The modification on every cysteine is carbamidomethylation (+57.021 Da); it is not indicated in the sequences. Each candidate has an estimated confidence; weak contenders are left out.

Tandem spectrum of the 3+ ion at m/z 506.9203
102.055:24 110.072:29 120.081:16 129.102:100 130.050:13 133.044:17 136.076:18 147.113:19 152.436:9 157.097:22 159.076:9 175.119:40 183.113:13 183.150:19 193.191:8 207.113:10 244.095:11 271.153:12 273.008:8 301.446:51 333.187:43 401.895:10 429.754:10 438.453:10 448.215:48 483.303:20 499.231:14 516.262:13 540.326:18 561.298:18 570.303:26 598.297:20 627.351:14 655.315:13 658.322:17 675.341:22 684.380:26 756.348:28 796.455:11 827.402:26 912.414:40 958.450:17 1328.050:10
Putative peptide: NRVIGSGCNLDSAR - high, 99%
Modified residues: only the fixed ones; Formula: C59H103N23O22S; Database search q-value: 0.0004; Neutral mass: 1517.739 Da; Order taken from the database: N1-R2, V3-I4, S12-A13
Ions assigned: 133.044 immonium C(cam), 175.119 y1, 271.153 b2, 333.187 y3, 448.215 y4, 483.303 b4, 540.326 b5, 561.298 y5, 627.351 b6, 658.322 y6-NH3, 675.341 y6, 684.380 b7, 958.450 b9

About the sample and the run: Sample from Sus scrofa domesticus. The protease used was trypsin. Instrument and fragmentation method: Q Exactive HF, HCD.